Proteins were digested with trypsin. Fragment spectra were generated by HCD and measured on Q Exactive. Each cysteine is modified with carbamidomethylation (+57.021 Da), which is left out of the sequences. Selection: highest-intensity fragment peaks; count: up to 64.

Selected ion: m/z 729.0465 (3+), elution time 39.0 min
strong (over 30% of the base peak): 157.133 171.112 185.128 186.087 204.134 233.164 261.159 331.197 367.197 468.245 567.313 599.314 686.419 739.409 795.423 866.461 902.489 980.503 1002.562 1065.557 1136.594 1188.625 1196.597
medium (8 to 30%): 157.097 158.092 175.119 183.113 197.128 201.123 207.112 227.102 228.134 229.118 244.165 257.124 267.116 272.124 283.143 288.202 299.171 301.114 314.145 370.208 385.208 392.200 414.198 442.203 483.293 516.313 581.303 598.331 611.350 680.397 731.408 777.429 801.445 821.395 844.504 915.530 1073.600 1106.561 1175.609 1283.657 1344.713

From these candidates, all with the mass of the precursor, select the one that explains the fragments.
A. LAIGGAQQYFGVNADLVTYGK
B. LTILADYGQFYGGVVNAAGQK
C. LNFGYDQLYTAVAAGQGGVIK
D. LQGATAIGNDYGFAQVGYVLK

Choice A, LAIGGAQQYFGVNADLVTYGK. The number of matched b and y ions is 15 for A, 0 for B, 1 for C and 2 for D.

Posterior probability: 99%
Assigned peaks: 204.13 [y(2)] | 367.20 [y(3)] | 468.25 [y(4)] | 567.31 [y(5)] | 680.40 [y(6)] | 795.42 [y(7)] | 866.46 [y(8)] | 980.50 [y(9)] | 1136.59 [y(11)] | 1283.66 [y(12)] | 185.13 [b(2)] | 483.29 [b(6)] | 611.35 [b(7)] | 739.41 [b(8)] | 1106.56 [b(11)] | 157.13 [a(2)] | 186.09 [GGA internal] | 228.13 [IGG internal] | 257.12 [GAQ internal] | 299.17 [AIGG internal] | 301.11 [NAD internal] | 314.15 [GGAQ internal] | 414.20 [NADL internal]
Probably mixed in: IGVDASAITWLSPK, 2+, precursor 729.40. Ions: 171.11 [b(2)] | 244.17 [y(2)] | 331.20 [y(3)] | 385.21 [b(4)] | 731.41 [y(6)] | 915.53 [y(8)] | 1002.56 [y(9)] | 1073.60 [y(10)] | 1188.63 [y(11)] | 1344.71 [y(13)]